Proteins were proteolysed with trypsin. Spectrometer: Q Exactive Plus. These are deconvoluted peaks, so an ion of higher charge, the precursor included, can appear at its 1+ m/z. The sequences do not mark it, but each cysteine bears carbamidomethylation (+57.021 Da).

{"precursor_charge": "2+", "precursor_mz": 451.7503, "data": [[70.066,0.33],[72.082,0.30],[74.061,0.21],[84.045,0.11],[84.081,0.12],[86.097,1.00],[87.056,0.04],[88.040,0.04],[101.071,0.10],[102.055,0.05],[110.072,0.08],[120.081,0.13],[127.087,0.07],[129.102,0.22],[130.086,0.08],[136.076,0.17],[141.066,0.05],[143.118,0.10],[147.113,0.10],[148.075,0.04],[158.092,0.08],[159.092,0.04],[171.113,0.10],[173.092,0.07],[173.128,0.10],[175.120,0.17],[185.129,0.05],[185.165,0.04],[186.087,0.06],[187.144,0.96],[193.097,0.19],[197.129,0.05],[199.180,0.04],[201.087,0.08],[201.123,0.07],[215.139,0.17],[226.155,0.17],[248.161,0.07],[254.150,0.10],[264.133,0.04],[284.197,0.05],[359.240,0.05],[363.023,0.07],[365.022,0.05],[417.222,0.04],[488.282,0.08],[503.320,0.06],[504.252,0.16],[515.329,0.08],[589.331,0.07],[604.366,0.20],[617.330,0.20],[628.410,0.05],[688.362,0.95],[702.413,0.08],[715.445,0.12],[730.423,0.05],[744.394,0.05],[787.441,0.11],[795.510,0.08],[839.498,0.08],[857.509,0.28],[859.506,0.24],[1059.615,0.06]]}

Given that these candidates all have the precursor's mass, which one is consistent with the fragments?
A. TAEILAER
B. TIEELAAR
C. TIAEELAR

(C)
Matching b and y ions: 4 for A, 3 for B and 6 for C.

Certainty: 0.99
Marked peaks:
74.061 a1
84.045 imm(E-H2O)
86.097 imm(L/I)
102.055 imm(E)
158.092 y1-NH3
173.092 int. AE-CO
175.120 y1
185.129 int. IA
187.144 a2
197.129 b2-H2O
201.087 int. AE
215.139 b2
359.240 y3
488.282 y4
617.330 y5
688.362 y6